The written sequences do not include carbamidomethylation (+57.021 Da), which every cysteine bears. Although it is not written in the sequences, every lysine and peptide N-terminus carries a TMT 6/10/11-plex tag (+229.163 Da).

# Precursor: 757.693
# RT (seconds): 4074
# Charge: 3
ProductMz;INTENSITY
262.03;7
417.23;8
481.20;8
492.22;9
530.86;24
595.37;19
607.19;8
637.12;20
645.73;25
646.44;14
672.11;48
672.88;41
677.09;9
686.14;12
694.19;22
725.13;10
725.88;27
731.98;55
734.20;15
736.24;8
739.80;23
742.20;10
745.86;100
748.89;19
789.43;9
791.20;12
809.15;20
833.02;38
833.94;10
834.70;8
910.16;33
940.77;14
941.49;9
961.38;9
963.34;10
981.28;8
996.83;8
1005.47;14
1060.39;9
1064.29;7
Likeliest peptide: CSSIGVQVETATDSDTESR - confident
Modifications: only the fixed ones; Molecular formula: C87[13C]4H152N25[15N]O39S; Calculated monoisotopic mass: 2270.0535 Da; Explained intensity: 58%; Cleavages seen: 14 of 18; From protein: Isoform 2 of Disks large-associated protein 2 (Dlgap2, Q8BJ42-2); Residues: 718-736; Protein's organism: Mus musculus; Neutral mass: 2270.057 Da
What each peak is:
- 731.98: b12++
- 672.11: b11-H2O++
- 833.02: b14++
- 910.16: y8
- 645.73: b10++
- 530.86: b8++
- 694.19: y6
- 809.15: y7
- 595.37: b9++
- 734.20: b5
- 1005.47: b17++
- 940.77: b16++
- 791.20: y7-H2O
- 941.49: y18++
- 677.09: b4 or y6-NH3
- 1060.39: b8
- 789.43: b13++
- 961.38: b7
- 492.22: y4
- 607.19: y5
- 481.20: b7++
- 981.28: y9
- 417.23: b6++
- 262.03: y2
- 1064.29: y10-H2O

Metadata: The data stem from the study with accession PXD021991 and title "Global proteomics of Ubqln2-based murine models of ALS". Organisms in this study: Homo sapiens and Mus musculus. Sample details: material: hippocampus; tmt channels: Ubqln2 knockout and wild type littermates mixed; method: TMT10-plex SPS-MS3, Orbitrap Fusion; fraction: 7. Digestion of the proteins employed trypsin. The method of fragmentation was CID. MS2 resolution: low (0.5 m/z tolerance).